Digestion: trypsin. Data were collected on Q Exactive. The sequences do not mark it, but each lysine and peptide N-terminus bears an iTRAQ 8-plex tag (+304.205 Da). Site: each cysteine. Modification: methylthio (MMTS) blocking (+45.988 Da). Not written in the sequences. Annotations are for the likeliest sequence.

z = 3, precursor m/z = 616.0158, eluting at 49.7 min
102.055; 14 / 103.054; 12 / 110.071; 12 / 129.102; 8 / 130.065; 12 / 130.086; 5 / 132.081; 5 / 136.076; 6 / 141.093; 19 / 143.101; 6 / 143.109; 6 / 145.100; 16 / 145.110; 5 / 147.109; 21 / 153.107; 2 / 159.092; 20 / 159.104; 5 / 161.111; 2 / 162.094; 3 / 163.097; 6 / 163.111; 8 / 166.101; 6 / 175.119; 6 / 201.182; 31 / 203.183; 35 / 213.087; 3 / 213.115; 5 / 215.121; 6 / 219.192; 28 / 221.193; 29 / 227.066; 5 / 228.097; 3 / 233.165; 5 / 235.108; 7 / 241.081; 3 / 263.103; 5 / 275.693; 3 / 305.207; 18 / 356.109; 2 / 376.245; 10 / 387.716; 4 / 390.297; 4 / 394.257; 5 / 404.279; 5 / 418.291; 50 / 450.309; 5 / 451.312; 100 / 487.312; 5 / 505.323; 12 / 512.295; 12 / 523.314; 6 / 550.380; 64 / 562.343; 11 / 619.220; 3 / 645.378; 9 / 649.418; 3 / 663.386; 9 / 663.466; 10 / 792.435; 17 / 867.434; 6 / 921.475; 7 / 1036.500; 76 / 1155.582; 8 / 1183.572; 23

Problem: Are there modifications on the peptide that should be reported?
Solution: Nope.

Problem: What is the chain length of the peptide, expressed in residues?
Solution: The peptide has 11 residues.

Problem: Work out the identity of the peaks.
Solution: immonium E = 102.055, y2²⁺ = 275.693, whole tag = 305.207, a1 = 390.297, b1 = 418.291, y1 = 451.312, b2-H2O = 487.312, b2 = 505.323, y2 = 550.380, b3 = 562.343, b4-H2O = 645.378, b4 = 663.386, y3 = 663.466, b5 = 792.435, b6 = 921.475, b7 = 1036.500, b8 = 1183.572

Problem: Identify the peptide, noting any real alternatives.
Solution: LSGTEEDFLVK (very strong)

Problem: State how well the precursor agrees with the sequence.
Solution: The theoretical m/z is 616.0188, which gives an error of -4.8 ppm.

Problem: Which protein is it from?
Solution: Nudix hydrolase 6 (T4A_12454, A0A0V1ED69), residues 103 to 113 (other genes whose proteins hold it: 6).

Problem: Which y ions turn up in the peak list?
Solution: y1, y2 and y3.